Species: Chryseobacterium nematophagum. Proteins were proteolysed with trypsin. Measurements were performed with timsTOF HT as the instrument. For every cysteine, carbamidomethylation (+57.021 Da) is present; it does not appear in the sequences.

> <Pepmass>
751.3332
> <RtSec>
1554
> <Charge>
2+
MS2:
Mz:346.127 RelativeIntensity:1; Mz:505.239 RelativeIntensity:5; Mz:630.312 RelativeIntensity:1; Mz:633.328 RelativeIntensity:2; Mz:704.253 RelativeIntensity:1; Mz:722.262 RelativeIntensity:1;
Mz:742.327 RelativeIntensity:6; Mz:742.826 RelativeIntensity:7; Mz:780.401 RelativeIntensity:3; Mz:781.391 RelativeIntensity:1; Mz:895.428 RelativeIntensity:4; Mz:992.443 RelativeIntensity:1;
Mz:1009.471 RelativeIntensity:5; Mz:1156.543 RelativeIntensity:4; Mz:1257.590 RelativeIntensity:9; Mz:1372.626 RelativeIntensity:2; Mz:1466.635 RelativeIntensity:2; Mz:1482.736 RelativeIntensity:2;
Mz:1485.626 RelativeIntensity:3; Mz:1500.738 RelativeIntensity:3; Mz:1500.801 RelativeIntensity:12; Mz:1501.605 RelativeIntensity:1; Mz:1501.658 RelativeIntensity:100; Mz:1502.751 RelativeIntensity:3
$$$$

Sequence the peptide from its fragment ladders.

The precursor ion (m/z 751.3332, charge 2+) has a neutral mass of 1500.652 Da.

y ladder (C-terminus first), start = water + proton (19.018):
y ion 505.239: +486.221 = a stretch of undetermined residues
y ion 633.328: +128.089 = K
y ion 780.401: +147.073 = F
y ion 895.428: +115.027 = D
y ion 1009.471: +114.043 = N
y ion 1156.543: +147.072 = F
y ion 1257.590: +101.047 = T
y ion 1372.626: +115.036 = D
Last y ion to whole peptide (MH+): 129.03 = E

b series, read from the N-terminus, beginning at a proton (1.007):
b ion 346.127: +345.120 = a stretch of undetermined residues
b ion 722.262: +376.135 = a stretch of undetermined residues

Reading, N- to C-terminus: EDTFNDFK{486.221} (unresolved stretches are given as masses).

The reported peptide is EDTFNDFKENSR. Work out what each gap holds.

Gap 486.221 -> ENSR (486.219)
Its calculated mass is 1500.648 Da, and the precursor gives 1500.652.

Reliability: confident
Assignments: b3 = 346.127; y4 = 505.239; y5 = 633.328; b6-H2O = 704.253; b6 = 722.262; parent-H2O(2+) = 742.327; parent-NH3(2+) = 742.826; y6 = 780.401; y7 = 895.428; y8-NH3 = 992.443; y8 = 1009.471; y9 = 1156.543; y10 = 1257.590; y11 = 1372.626; parent = 1501.658